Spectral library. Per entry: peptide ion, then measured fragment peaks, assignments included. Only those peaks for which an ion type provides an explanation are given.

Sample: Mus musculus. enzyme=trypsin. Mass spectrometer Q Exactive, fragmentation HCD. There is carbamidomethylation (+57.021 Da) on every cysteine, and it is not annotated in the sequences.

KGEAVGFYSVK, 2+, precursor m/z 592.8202
84.0450/10.8 immonium E-H2O
84.0813/100.0 immonium K-NH3
101.1077/9.3 a(1)
102.0550/8.1 immonium E
120.0815/9.0 immonium F
129.1022/86.2 y(1)-H2O
130.0862/27.1 y(1)-NH3
136.0751/34.6 immonium Y
147.1127/52.9 y(1)
169.0969/8.6 b(2)-NH3
186.1244/8.4 b(2)
246.1814/6.4 y(2)
258.1067/6.5 internal-GEA
315.1638/7.3 b(3)
485.2702/12.8 b(5)
583.8115/10.4 p-H2O²⁺
584.3007/19.0 p-NH3²⁺
689.3518/8.8 b(7)
700.3656/11.0 y(6)
1056.5240/17.0 y(10)
How sure: 99%

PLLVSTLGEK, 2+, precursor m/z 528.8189
84.0450/3.9 immonium E-H2O
84.0813/6.1 immonium K-NH3
86.0969/63.2 immonium L/I
102.0554/3.5 immonium E
129.1016/6.2 y(1)-H2O
130.0863/3.7 y(1)-NH3
143.1178/1.9 internal-LG-CO
147.1123/10.6 y(1)
171.1125/2.8 internal-LG
183.1490/100.0 a(2)
185.1648/4.3 internal-LV-CO
199.1801/48.7 internal-LL-CO
211.1438/73.7 b(2)
213.1589/2.6 internal-LV
227.1750/43.7 internal-LL
258.1435/1.8 y(2)-H2O
324.2279/20.9 b(3)
333.1767/12.9 y(3)
395.3013/4.0 a(4)
423.2981/3.0 b(4)
446.2620/6.7 y(4)
547.3066/5.7 y(5)
634.3391/24.3 y(6)
733.4067/23.8 y(7)
846.4916/46.3 y(8)
959.5742/11.2 y(9)
How sure: 99%